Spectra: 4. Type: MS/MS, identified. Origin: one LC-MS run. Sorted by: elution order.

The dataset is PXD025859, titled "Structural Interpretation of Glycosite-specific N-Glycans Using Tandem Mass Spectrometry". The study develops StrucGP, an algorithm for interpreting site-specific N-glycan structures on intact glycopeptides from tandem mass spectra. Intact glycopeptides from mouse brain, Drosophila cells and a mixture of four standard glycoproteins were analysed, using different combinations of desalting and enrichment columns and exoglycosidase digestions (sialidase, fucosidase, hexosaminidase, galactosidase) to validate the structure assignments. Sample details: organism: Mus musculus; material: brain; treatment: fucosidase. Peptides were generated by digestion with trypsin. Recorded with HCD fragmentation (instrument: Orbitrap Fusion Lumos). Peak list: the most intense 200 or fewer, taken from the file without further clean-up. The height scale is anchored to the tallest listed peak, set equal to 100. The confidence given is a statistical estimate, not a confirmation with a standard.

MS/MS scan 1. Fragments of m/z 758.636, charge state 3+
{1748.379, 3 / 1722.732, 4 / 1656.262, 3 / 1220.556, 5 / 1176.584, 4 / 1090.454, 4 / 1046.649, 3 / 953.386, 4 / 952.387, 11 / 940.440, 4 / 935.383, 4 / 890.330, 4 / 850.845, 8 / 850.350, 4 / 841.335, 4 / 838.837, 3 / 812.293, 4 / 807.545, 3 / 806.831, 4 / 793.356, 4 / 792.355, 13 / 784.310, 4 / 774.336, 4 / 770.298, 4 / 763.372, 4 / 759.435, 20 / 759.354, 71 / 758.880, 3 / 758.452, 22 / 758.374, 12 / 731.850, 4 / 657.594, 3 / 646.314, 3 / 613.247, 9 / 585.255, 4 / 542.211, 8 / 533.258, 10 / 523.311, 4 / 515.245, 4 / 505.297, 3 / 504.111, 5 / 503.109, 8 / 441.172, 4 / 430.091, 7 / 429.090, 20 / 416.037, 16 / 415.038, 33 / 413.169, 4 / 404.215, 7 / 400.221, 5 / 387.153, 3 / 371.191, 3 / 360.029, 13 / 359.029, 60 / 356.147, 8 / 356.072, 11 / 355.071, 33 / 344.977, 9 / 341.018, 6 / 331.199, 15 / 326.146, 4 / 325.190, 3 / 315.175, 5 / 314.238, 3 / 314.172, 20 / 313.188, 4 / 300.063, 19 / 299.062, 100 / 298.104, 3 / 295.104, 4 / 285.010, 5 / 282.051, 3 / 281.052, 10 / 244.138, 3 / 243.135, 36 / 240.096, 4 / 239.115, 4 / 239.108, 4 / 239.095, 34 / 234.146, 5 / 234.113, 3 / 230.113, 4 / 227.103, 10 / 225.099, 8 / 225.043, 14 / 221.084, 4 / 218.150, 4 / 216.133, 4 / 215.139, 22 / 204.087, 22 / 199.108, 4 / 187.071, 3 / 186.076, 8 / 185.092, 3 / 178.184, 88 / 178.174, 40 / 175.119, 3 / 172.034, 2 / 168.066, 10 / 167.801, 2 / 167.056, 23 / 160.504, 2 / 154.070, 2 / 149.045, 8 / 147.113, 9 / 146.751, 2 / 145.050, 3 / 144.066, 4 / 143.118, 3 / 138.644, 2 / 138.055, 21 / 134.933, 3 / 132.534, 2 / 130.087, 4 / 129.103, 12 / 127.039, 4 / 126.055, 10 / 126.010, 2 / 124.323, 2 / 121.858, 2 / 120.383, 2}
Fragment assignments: 243.135 b2, 215.139 a2, 314.172 b3, 331.199 y3, 792.355 y8-H3PO4, 129.103 y1-H2O, 952.387 y9-H3PO4, 147.113 y1, 400.221 y4-H3PO4, 315.175 b3 isotope, 234.146 y2, 793.356 y8-H3PO4 isotope, 890.330 y8, 940.440 b9, 953.386 y9-H3PO4 isotope, 770.298 y14-H3PO4++, 515.245 y5-H3PO4, 130.087 y1-NH3, 216.133 y2-H2O, 313.188 y3-H2O, 244.138 b2 isotope
Best hit: LEAVSHTSDM(+15.99)HC(+57.02)GYGDS(+79.97)PSK
Match confidence: 0.95
Order taken from the database: L1-E2, V4-D9, M10-C12, G13-S17

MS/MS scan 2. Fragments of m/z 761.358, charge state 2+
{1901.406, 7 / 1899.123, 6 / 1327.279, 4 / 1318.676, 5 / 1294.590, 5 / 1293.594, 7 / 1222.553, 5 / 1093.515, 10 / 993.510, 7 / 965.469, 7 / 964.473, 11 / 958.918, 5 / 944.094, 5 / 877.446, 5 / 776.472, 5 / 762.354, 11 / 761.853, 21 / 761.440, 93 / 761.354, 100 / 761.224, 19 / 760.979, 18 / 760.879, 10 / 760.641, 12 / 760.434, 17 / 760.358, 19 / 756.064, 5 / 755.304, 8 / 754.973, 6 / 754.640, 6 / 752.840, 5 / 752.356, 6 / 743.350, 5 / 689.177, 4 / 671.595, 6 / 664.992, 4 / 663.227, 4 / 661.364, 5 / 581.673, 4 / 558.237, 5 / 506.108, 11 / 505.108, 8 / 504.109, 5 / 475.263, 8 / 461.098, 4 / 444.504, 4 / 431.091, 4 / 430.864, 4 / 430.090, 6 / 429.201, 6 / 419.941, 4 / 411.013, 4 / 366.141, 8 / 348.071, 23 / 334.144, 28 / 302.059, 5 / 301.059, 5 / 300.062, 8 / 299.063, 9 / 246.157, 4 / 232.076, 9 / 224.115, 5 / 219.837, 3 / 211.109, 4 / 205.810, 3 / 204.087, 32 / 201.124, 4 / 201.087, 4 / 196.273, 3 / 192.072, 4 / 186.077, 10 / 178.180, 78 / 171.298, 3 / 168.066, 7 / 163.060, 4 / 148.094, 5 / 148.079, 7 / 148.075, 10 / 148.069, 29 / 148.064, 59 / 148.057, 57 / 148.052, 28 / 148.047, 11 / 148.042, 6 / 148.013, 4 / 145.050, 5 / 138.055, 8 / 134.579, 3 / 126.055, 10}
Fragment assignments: 761.354 p++, 761.853 p++ isotope, 964.473 y9, 762.354 p++ 2nd isotope, 1093.515 y10, 475.263 y4, 1293.594 y12, 965.469 y9 isotope, 752.356 p-H2O++, 429.201 b4, 877.446 y8, 1294.590 y12 isotope, 661.364 y6, 752.840 p-NH3++, 558.237 b5, 1222.553 y11, 201.124 a2, 246.157 y2, 211.109 b2-H2O
Best hit: EVAEQ(+0.98)SSESVQTAR
Match confidence: 0.90
Order taken from the database: E1-V2, S7-E8, S9-V10, Q11-T12, A13-R14

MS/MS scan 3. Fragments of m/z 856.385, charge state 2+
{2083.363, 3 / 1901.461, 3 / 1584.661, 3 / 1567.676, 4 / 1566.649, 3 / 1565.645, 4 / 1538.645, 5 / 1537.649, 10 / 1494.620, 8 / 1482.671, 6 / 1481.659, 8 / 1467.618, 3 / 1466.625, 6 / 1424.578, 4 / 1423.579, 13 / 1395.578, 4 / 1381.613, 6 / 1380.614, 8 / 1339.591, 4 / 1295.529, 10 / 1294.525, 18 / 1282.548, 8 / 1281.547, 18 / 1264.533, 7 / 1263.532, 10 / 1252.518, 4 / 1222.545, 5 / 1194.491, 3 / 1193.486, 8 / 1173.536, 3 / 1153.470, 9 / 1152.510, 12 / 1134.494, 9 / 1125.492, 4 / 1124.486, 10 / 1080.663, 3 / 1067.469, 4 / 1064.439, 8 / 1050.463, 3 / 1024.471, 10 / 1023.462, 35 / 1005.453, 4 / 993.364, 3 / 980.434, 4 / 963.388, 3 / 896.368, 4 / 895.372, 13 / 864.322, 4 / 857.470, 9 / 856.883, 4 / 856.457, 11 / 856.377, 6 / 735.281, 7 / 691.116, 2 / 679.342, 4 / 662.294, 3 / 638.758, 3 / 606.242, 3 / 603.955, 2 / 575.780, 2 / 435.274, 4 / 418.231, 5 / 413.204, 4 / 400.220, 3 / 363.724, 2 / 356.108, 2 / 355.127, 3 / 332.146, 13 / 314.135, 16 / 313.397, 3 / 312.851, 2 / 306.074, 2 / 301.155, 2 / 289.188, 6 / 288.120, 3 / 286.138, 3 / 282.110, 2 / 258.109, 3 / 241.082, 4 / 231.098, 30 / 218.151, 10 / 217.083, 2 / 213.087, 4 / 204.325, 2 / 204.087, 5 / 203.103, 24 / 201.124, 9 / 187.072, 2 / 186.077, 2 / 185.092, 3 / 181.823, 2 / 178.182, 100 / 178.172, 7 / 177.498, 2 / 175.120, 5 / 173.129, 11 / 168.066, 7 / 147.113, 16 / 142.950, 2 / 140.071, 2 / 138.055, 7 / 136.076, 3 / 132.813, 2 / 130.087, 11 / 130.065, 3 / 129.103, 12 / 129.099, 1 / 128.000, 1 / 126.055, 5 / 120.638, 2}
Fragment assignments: 1023.462 y9, 231.098 b2, 203.103 a2, 1294.525 b11, 1281.547 y11, 314.135 b3-H2O, 147.113 y1, 1423.579 b12, 332.146 b3, 129.103 y1-H2O, 1152.510 y10, 130.087 y1-NH3, 1024.471 y9 isotope, 218.151 y2, 1537.649 a14, 1263.532 y11-H2O, 1295.529 b11 isotope, 201.124 y2-NH3, 1134.494 y10-H2O, 1380.614 y12, 1282.548 y11 isotope, 1481.659 y13, 1494.620 b13, 1264.533 y11-H2O isotope, 735.281 internal-PLE(+21.98)EDE, 289.188 y3, 1482.671 y13 isotope, 856.377 p++, 1381.613 y12 isotope, 1466.625 a13, 418.231 y4, 1538.645 a14 isotope, 1565.645 b14, 1005.453 y9-H2O, 413.204 b4-H2O, 213.087 b2-H2O, 856.883 p++ isotope, 1424.578 b12 isotope, 1395.578 a12, 606.242 internal-PLE(+21.98)ED, 1467.618 a13 isotope, 662.294 y6, 1566.649 b14 isotope, 1050.463 b9, 400.220 y4-H2O
Best hit: TETVEEPLEEDEAAK plus a sodium ion in place of a proton (+21.982 Da), site not determined
Match confidence: 0.90

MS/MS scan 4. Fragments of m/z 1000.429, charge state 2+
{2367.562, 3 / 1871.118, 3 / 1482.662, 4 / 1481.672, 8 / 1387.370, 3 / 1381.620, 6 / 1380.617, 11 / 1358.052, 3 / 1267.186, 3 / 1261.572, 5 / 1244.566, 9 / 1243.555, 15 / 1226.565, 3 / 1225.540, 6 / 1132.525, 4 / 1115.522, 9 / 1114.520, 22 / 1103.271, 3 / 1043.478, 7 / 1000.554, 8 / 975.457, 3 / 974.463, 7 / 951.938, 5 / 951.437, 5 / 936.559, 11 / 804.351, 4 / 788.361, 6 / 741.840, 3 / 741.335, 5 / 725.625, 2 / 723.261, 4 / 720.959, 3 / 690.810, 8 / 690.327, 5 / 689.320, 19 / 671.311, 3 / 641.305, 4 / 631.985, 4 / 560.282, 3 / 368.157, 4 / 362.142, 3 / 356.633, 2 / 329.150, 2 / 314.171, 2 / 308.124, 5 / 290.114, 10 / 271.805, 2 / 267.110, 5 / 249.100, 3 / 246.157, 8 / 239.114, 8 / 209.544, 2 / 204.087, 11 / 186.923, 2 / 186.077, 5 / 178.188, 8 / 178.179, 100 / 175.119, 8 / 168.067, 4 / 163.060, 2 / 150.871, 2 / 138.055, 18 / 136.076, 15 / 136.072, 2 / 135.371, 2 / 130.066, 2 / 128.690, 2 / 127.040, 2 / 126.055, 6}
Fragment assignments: 1114.520 y11-H3PO4, 689.320 y6, 1243.555 y12-H3PO4, 136.076 imm. Y, 1380.617 y13-H3PO4, 290.114 b3-H2O, 1244.566 y12-H3PO4 isotope, 1115.522 y11-H3PO4 isotope, 246.157 y2, 1481.672 y14-H3PO4, 175.119 y1, 239.114 internal-TH, 690.810 y13-H3PO4++, 1043.478 y10-H3PO4, 974.463 y9, 788.361 b7, 1381.620 y13-H3PO4 isotope, 951.938 p-H3PO4++ isotope, 308.124 b3, 267.110 internal-HE, 951.437 p-H3PO4++, 690.327 y6 isotope, 741.335 y14-H3PO4++, 804.351 y7, 641.305 b6-H2O, 368.157 internal-THE, 975.457 y9 isotope, 741.840 y14-H3PO4++ isotope, 671.311 y6-H2O, 249.100 internal-HE-H2O, 560.282 y5
Best hit: GSYLTHEAS(+79.97)GLDEQGEAR
Match confidence: 0.99
Order taken from the database: G1-Y3, L4-E7, A8-S9, G10-L11, Q14-E16